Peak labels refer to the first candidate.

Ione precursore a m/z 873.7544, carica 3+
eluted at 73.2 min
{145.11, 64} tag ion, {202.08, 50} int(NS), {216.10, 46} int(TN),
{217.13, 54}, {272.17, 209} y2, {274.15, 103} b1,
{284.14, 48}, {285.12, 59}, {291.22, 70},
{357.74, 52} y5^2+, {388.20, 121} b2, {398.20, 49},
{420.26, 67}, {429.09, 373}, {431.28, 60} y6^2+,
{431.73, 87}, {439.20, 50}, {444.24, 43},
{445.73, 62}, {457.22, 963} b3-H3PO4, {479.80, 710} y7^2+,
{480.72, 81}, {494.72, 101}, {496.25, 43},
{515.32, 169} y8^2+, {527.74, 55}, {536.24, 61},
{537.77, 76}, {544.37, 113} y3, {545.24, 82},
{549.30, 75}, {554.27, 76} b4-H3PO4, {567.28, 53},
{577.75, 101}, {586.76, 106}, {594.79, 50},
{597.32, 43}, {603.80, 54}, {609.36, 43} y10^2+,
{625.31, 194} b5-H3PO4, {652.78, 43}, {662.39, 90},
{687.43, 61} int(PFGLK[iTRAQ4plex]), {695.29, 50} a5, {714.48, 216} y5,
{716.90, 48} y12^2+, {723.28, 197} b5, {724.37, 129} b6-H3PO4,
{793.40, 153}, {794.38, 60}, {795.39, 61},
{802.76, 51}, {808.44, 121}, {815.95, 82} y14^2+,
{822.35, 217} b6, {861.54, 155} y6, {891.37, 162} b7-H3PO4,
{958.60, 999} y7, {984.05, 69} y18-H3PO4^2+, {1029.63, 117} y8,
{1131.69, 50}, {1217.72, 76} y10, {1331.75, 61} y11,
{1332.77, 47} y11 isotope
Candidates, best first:
1) [iTRAQ4plex]-ENS[Phospho]PAVS[Phospho]PTTNSTAPFGLK[iTRAQ4plex]PR | high, 98%
Modifications: an iTRAQ 4-plex tag on the N-terminus, phosphorylation on S3, phosphorylation on S7 and an iTRAQ 4-plex tag on K19 | Precursor mass error: +1.0 ppm | Matched intensity: 69% | Bond coverage: 14 of 20 | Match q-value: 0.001 | Protein: Leucine-rich repeat and calponin homology domain-containing protein 1 (LRCH1, Q9Y2L9) | Residues: 530-550 | Neutral mass: 2618.241 Da | Order not shown by the fragments: S3-A5, P8-T9, S12-T13, G17-L18, P20-R21

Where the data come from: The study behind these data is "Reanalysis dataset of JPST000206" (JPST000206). The sample originates from Homo sapiens. Quantitative phosphoproteomics comparing a metastatic clone of the colorectal cancer cell line HCT116 with its non-metastatic parent clone. IMAC phosphopeptide enrichment, iTRAQ labelling (metastatic 116/117, parent 114/115), SCX fractionation, reversed-phase LC-MS/MS on LTQ Orbitrap Velos with HCD or CID fragmentation. Sample conditions: strain: HCT116; material: cells; extract: IMAC phosphopeptide enrichment; itraq mix: metastatic clone (116, 117) and non-metastatic parent clone (114, 115). The protease here was trypsin. Instrument = LTQ Orbitrap Velos.